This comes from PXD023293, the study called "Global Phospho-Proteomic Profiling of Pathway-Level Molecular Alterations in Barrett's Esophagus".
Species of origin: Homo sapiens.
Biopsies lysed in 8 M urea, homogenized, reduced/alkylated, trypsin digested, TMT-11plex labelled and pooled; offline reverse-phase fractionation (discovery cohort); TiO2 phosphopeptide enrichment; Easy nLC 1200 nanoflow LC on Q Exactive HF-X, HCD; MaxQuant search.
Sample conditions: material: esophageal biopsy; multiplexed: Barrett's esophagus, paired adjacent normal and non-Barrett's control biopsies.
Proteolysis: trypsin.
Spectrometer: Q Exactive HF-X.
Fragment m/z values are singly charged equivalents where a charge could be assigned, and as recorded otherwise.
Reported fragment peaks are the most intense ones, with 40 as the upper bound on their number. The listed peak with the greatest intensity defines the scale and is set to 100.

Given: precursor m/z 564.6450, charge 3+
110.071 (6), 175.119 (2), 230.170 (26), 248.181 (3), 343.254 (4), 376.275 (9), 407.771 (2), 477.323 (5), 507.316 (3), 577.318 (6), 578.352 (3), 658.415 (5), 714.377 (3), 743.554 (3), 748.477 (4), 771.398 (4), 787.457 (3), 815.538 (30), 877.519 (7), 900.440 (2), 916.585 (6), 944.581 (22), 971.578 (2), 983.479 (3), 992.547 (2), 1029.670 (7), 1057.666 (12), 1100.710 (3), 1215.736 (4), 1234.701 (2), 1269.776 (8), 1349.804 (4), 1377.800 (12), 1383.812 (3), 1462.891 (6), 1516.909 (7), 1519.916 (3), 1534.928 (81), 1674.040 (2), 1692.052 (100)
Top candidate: [TMT6plex]-FAEHGETLAMK[TMT6plex], very likely
Mods: a TMT 6/10/11-plex tag on the N-terminus and a TMT 6/10/11-plex tag on K11
Elemental formula: C70[13C]8H124N16[15N]2O21S
Error: +0.8 ppm
Intensity explained: 15%
Bonds covered: 7 of 10
Stretches of unproven order: F1-E3, T7-L8
Fragment matches:
H immonium	110.071
intact tag	230.170
y1	376.275
y2	507.316
b3	577.318
y3	578.352
b4	714.377
b5	771.398
b6	900.440
b7-H2O	983.479